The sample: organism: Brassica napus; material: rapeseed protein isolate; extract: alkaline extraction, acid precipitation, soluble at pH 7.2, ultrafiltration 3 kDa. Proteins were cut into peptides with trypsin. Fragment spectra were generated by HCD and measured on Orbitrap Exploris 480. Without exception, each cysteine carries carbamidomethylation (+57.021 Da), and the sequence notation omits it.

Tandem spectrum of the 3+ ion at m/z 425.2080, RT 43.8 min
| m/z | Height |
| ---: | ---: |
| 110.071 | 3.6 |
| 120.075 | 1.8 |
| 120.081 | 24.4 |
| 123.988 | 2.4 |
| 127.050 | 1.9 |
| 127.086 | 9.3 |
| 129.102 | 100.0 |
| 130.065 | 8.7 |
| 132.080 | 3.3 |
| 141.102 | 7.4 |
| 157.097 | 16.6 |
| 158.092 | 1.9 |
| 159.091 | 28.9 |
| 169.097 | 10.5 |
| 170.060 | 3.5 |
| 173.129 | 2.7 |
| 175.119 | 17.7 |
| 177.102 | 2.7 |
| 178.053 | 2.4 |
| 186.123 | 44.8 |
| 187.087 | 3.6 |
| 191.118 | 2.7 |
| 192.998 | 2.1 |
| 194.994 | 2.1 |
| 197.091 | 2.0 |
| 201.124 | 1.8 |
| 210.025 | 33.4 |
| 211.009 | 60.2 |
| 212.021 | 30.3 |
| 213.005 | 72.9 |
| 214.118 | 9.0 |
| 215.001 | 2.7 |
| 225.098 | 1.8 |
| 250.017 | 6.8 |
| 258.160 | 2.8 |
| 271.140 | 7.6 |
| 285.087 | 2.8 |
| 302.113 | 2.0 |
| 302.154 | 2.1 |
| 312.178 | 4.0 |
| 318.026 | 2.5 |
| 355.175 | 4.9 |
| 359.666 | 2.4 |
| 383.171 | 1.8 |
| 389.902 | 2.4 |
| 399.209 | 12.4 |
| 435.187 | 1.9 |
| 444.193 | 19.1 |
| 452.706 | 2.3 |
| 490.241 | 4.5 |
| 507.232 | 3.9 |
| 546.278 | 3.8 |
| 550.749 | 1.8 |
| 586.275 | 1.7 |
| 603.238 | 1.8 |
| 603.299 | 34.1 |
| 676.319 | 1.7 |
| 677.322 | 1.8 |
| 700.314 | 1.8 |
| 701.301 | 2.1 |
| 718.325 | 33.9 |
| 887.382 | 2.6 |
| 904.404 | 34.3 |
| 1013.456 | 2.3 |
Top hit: GVNVWDGFSHR, probability 99%
Chemical formula: C57H80N18O16
Calculated monoisotopic mass: 1272.6000 Da
Share of listed intensity explained: 57%
Backbone bonds with an ion: 9 of 10
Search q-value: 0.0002
Precursor neutral mass: 1272.602 Da
Residues the ladder does not order: G1-V2
Ions assigned: 110.071 is H immonium, 120.081 is F immonium, 129.102 is a2, 157.097 is b2, 158.092 is y1-NH3, 159.091 is W immonium, 175.119 is y1, 186.123 is internal-VN-CO, 214.118 is internal-VN, 225.098 is internal-SH, 271.140 is b3, 302.113 is internal-WD, 302.154 is y5^2, 312.178 is y2, 359.666 is y6^2, 399.209 is y3, 444.193 is y7-NH3^2, 452.706 is y7^2, 546.278 is y4, 550.749 is y9-NH3^2, 586.275 is y5-NH3, 603.299 is y5, 700.314 is y6-H2O, 701.301 is y6-NH3, 718.325 is y6, 887.382 is y7-NH3, 904.404 is y7